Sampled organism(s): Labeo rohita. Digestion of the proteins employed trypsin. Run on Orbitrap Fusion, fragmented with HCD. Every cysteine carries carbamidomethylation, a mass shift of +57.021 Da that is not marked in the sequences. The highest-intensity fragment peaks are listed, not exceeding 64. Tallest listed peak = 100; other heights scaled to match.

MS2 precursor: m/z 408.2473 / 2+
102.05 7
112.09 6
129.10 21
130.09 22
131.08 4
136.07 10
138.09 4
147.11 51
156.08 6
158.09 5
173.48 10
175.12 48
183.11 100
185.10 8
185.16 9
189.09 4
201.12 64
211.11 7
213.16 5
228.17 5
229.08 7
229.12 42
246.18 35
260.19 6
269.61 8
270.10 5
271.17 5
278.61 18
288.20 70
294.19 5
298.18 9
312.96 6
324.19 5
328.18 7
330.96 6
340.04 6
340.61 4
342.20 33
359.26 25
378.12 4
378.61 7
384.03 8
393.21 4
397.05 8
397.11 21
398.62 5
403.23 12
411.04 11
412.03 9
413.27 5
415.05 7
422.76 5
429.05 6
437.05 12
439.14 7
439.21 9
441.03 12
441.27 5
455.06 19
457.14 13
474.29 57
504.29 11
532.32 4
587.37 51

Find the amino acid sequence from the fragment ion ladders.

Since the precursor at m/z 408.2473 has charge 2+, its neutral mass is 814.480 Da.

y ions, from the C-terminus, starting at water plus a proton (19.018):
y1 147.11: +128.09 = K
y2 246.18: +99.07 = V
y3 359.26: +113.08 = L/I
y4 474.29: +115.03 = D
y5 587.37: +113.08 = L/I
Taking the last y ion from MH+ leaves 228.12 = a gap that fits D + L/I, or E + V (order open)

b series, read from the N-terminus, starting from a proton (1.007):
b2 229.12: +228.11 = a gap that fits D + L/I, or E + V, or M + P (order open)
b3 342.20: +113.08 = L/I

Result: <gap 228.11>LDLVK, incomplete where a mass is shown. Leu and Ile weigh the same, so both are written L.

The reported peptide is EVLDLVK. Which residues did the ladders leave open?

The gap of 228.11 is EV, calculated 228.111.
Peptide mass: 814.480 Da (calculated).

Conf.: 0.95
Annotation:
mz,ion
201.12,a2
474.29,y4
147.11,y1
587.37,y5
229.12,b2
246.18,y2
342.20,b3
359.26,y3
130.09,y1-NH3
129.10,y1-H2O
185.16,int. VL-CO
439.21,b4-H2O
328.18,int. VLD
211.11,b2-H2O
102.05,a1
228.17,y2-H2O
213.16,int. VL
441.27,int. VLDL
324.19,b3-H2O
294.19,y5^2